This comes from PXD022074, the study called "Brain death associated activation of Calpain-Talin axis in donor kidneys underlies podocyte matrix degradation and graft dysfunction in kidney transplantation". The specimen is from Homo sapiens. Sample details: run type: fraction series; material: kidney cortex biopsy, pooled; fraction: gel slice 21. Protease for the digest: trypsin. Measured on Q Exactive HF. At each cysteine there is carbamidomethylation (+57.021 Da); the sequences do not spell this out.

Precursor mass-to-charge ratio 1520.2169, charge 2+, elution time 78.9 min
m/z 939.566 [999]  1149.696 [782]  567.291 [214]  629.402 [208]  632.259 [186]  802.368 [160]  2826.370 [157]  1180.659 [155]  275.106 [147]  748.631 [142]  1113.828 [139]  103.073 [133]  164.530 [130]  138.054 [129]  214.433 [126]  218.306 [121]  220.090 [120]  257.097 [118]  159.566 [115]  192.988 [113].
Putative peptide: (ac)-TMLEDLGMDDEGDDDPVPLPNVNAAILK
Assignment confidence: 0.40
Precursor neutral mass: 3038.419 Da
Labelled peaks:
257.10 → b2-H2O
275.11 → b2
567.29 → int(PNVNAA)
629.40 → y6
632.26 → b5
802.37 → b7
939.57 → y9
1149.70 → y11